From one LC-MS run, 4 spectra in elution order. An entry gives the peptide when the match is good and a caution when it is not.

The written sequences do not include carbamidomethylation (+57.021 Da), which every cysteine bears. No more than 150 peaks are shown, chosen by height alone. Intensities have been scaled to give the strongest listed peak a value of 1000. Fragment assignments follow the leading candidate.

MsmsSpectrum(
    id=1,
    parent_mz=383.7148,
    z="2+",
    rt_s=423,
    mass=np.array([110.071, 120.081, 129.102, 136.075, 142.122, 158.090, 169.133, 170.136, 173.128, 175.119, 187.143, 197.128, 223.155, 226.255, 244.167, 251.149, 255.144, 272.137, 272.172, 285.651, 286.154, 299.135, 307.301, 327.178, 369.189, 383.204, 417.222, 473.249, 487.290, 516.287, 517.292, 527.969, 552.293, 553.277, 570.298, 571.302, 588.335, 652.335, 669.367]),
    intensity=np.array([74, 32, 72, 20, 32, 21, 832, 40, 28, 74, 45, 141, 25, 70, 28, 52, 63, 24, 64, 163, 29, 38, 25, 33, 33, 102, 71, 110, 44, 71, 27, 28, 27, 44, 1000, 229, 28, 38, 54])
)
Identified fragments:
m/z 175.119: y1
m/z 272.172: y2
m/z 473.249: y4
m/z 570.298: y5
m/z 285.651: y5++
m/z 669.367: y6
m/z 197.128: b2
m/z 158.090: y1-NH3
m/z 255.144: y2-NH3
m/z 369.189: y3-NH3
m/z 552.293: y5-H2O
m/z 553.277: y5-NH3
m/z 652.335: y6-NH3
m/z 169.133: a2
m/z 299.135: internal PSN
m/z 170.136: a2 M+1
m/z 286.154: y5++ M+1
m/z 571.302: y5 M+1
First choice: PVPSNPR
Est. probability: 0.85
Also possible: something else (0.15)
Intensity explained: 76%
Order not fixed by the main ion series: S4-N5

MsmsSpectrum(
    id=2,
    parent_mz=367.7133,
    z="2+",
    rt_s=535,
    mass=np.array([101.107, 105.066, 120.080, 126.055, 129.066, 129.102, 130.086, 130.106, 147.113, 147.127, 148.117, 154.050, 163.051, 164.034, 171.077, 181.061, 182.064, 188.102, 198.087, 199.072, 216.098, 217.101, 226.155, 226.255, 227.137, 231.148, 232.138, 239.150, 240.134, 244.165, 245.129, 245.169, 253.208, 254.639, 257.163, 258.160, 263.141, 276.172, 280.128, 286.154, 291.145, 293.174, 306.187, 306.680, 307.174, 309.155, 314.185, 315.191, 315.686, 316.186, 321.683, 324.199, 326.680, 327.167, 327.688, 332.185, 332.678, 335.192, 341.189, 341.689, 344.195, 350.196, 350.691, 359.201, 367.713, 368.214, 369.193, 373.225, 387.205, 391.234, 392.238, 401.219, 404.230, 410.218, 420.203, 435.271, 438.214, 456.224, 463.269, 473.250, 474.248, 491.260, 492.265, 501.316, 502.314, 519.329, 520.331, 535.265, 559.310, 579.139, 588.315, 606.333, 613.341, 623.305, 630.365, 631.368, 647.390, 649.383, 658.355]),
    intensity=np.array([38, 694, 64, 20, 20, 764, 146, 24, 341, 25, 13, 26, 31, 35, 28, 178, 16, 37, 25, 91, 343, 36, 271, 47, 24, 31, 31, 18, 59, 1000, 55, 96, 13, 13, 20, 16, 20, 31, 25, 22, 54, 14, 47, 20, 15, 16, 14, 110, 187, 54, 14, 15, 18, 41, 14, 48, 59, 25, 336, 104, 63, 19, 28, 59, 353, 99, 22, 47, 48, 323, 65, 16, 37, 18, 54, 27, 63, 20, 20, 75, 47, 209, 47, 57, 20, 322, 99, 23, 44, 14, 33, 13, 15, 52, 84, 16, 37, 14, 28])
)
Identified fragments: nothing assigned
First choice: no confident match

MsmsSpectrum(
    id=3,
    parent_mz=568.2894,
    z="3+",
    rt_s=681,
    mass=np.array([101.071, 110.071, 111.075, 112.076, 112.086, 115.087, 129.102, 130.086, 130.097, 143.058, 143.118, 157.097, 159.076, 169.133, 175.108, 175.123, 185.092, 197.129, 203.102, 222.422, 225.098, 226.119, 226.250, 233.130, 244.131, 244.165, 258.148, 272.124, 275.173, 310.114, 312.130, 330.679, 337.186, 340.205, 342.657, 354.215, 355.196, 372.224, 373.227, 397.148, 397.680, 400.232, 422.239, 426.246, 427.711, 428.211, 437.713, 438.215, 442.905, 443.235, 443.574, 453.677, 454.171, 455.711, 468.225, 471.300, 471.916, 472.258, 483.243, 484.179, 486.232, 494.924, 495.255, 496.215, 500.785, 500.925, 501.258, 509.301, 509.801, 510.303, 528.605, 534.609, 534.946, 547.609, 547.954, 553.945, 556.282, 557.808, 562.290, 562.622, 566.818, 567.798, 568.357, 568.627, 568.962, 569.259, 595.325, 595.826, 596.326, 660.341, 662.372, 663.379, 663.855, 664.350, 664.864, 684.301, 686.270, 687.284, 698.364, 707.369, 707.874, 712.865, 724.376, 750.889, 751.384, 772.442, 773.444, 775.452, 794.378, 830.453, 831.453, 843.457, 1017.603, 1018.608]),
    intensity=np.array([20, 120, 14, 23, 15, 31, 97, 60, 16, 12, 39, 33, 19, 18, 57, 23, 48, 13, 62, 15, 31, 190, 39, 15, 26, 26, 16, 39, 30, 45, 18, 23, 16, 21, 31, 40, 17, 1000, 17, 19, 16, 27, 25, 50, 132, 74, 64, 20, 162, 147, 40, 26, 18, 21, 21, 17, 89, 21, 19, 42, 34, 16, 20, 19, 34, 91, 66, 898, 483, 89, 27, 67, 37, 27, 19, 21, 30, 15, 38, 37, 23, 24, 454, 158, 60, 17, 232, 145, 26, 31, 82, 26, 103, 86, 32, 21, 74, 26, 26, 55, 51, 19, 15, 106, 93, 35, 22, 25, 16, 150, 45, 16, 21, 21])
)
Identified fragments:
m/z 426.246: y4
m/z 340.205: y6++
m/z 1017.603: y9
m/z 509.301: y9++
m/z 595.325: y11++
m/z 663.855: y12++
m/z 707.369: y13++
m/z 471.916: y13+++
m/z 750.889: y14++
m/z 500.925: y14+++
m/z 534.609: y15+++
m/z 203.102: b2
m/z 686.270: b7
m/z 662.372: y6-NH3
m/z 775.452: y7-NH3
m/z 500.785: y9-NH3++
m/z 557.808: y10-H2O++
m/z 698.364: y13-H2O++
m/z 185.092: b2-H2O
m/z 272.124: b3-H2O
m/z 496.215: b5-H2O
m/z 175.108: a2
m/z 562.290: p-H2O+++
m/z 310.114: internal HGD
m/z 312.130: internal SSH
m/z 397.148: internal SHGD
m/z 101.071: Imm-Q
m/z 110.071: Imm-H
m/z 112.086: Imm-R-NH3
m/z 111.075: Imm-H M+1
m/z 501.258: y14+++ M+1
m/z 509.801: y9++ M+1
m/z 510.303: y9++ M+2
m/z 534.946: y15+++ M+1
m/z 562.622: p-H2O+++ M+1
m/z 595.826: y11++ M+1
m/z 596.326: y11++ M+2
m/z 663.379: y6-NH3 M+1
m/z 707.874: y13++ M+1
m/z 751.384: y14++ M+1
m/z 1018.608: y9 M+1
First choice: TTSSHGDPQLPRPPGR
Est. probability: 0.90
Intensity explained: 46%
Order not fixed by the main ion series: G6-D7, P8-L10, P11-R12, P13-R16

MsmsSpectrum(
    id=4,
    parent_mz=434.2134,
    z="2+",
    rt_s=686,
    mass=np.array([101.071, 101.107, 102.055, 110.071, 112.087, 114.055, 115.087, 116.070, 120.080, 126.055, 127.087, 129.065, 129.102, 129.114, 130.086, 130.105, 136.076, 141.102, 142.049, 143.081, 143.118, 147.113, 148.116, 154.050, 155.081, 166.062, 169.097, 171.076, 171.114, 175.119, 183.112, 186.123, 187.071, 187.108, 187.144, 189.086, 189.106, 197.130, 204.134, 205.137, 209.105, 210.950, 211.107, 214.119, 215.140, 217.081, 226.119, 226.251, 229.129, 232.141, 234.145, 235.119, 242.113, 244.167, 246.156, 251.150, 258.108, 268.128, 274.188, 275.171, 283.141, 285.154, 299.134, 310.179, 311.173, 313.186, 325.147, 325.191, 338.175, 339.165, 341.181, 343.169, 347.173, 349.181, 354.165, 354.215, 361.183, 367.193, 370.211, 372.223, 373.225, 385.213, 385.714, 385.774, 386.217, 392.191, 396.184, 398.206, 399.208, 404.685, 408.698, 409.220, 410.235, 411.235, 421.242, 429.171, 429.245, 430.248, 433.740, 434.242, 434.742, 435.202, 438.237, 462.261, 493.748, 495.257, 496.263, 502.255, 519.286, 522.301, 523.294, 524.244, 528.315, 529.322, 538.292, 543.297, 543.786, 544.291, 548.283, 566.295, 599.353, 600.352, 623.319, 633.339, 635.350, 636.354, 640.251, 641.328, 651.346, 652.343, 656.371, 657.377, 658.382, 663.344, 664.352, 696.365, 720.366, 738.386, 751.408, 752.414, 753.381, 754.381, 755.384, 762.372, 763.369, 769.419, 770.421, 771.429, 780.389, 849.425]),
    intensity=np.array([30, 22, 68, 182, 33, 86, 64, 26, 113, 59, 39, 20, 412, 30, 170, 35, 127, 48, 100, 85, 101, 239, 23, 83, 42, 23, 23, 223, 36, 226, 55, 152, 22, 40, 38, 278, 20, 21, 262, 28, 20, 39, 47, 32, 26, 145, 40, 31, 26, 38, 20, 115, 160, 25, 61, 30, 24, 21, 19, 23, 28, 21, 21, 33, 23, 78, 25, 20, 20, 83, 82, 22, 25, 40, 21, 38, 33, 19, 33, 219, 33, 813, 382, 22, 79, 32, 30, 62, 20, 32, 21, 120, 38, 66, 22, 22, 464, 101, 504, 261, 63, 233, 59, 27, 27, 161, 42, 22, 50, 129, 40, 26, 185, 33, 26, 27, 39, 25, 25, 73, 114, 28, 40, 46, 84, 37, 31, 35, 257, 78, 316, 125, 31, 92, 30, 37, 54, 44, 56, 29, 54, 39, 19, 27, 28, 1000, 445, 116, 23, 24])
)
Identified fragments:
m/z 175.119: y1
m/z 246.156: y2
m/z 409.220: y3
m/z 522.301: y4
m/z 651.346: y5
m/z 780.389: y6
m/z 217.081: b2
m/z 229.129: y2-NH3
m/z 392.191: y3-NH3
m/z 633.339: y5-H2O
m/z 762.372: y6-H2O
m/z 189.086: a2
m/z 102.055: Imm-E
m/z 112.087: Imm-R-NH3
m/z 129.114: Imm-R
m/z 136.076: Imm-Y
First choice: SEELYAR
Est. probability: 0.85
Also possible: something else (0.15)
Intensity explained: 12%
Order not fixed by the main ion series: none

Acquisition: Proteins were cut into peptides with trypsin. Note that the instrument was Orbitrap Exploris 480.